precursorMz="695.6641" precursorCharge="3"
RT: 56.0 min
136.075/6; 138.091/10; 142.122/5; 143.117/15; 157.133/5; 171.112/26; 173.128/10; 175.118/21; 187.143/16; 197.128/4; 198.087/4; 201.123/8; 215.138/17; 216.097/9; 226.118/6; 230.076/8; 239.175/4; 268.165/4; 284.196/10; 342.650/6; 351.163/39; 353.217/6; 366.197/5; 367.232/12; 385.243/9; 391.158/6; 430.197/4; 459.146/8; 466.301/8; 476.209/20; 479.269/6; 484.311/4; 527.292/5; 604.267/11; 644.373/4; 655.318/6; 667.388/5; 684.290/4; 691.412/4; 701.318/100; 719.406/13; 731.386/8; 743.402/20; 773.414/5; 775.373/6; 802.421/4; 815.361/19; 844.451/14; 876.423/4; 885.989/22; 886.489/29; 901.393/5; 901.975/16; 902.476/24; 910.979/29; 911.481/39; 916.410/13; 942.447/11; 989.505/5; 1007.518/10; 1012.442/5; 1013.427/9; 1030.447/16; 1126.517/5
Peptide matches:
1. VAITVNDNDLNTNPQGT(fo)DR - 85%
2. other - 15%
Mods: formylation on T17
Theoretical neutral mass: 2083.9770 Da
Mass error: -3.1 ppm
Cleavages seen: 12 of 18
Protein match: Uncharacterized protein (NVIE_016740, A0A060HS03)
Location: 849-867
Species: Nitrososphaera viennensis
Observed mass: 2083.970 Da
Residues whose order the peaks leave open: V1-A2, N6-D9, G16-D18
Assignments: 143.12 is a2, 171.11 is b2, 173.13 is TV-CO internal, 175.12 is y1, 187.14 is IT-CO internal, 197.13 is IT-H2O internal, 198.09 is NT-H2O internal, 201.12 is TV internal, 215.14 is IT internal, 216.10 is NT internal, 226.12 is PQ internal, 230.08 is ND internal, 284.20 is b3, 342.65 is y6-NH3^2+, 351.16 is y6^2+, 367.23 is b4-H2O, 385.24 is b4, 459.15 is NDND internal, 466.30 is b5-H2O, 476.21 is y4, 484.31 is b5, 604.27 is y5, 684.29 is y6-NH3, 701.32 is y6, 815.36 is y7, 901.39 is y16^2+, 916.41 is y8, 942.45 is b9, 1012.44 is y9-H2O, 1013.43 is y9-NH3, 1030.45 is y9, 1126.52 is y10-NH3

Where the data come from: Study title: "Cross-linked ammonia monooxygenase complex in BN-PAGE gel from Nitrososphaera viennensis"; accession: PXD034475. The sample under study is from Nitrososphaera viennensis EN76. Experimental condition: strain: EN76; material: membrane protein complex (ammonia monooxygenase band); treatment: DSSO cross-linking; medium: freshwater medium with ammonium chloride and pyruvate, continuous culture; extract: DDM membrane extract, BN-PAGE band 7. Enzymatic digestion was performed using trypsin. The mass spectrometer used was Q Exactive HF, with HCD as the fragmentation method.